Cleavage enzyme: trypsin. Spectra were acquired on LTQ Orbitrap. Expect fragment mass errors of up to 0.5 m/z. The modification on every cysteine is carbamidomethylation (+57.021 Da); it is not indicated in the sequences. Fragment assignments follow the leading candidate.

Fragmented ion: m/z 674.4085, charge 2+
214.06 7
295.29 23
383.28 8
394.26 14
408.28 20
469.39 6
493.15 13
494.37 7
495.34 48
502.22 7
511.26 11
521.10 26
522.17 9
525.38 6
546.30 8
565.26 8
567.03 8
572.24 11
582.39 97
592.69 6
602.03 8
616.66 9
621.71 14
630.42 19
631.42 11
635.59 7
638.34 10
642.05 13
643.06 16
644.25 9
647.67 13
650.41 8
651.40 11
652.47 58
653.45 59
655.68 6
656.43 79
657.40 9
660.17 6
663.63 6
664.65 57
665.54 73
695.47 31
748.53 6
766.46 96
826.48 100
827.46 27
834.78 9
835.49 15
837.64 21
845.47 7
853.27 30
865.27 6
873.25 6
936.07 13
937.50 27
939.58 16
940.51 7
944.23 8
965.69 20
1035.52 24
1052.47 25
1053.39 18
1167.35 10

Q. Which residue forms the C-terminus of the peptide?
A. Arginine (R).

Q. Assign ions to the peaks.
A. y(2) +NR[Label:13C(6)] = 295.29, y(3) +V = 394.26, y(4) +T = 495.34, y(6) +AS = 653.45, y(7) +L = 766.46, y(8) +A = 837.64, y(9) +Q = 965.69, b(4) = 383.28, b(5) +Q = 511.26, b(7) +AL = 695.47, y(6)-H2O = 635.59, b(5)-H2O = 493.15, b(9)-H2O = 835.49, b(10)-NH3 = 937.50, b(11)-H2O = 1035.52, y(5)-NH3 or b(6)-NH3 = 565.26, y(5) or b(6) = 582.39, parent-H2O^2 = 665.54

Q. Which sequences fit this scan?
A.
1) VAVLQALASTVNR[Label:13C(6)] [0.99]

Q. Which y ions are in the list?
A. y2, y3, y4, y6, y7, y8 and y9.

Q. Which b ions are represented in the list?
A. b4, b5 and b7.

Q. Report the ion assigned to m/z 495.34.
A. m/z 495.34 is due to y(4), that is, the last 4 residues (TVNR), charge 1+.